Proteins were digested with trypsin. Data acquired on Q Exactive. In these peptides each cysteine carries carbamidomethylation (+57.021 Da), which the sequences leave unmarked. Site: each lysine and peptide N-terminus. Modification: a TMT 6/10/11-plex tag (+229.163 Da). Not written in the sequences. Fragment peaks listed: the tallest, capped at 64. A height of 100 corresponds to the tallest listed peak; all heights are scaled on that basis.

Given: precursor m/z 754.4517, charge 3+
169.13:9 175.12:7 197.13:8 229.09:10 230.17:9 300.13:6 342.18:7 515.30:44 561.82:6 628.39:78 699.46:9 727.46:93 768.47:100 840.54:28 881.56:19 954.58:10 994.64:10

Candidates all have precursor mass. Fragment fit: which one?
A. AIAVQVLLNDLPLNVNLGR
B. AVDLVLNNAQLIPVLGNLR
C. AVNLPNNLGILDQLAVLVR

Option B. b and y ions with a match: 1 for A, 9 for B and 1 for C.

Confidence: almost certain
Marked peaks: {"y7": 768.47, "b5": 727.46, "b4": 628.39, "b3": 515.30, "b6": 840.54, "y8": 881.56, "b7": 954.58, "NN internal": 229.09, "y9": 994.64, "PV-CO internal": 169.13, "a5": 699.46, "cleaved tag": 230.17, "PV internal": 197.13, "y1": 175.12, "LNN internal": 342.18, "NNA internal": 300.13}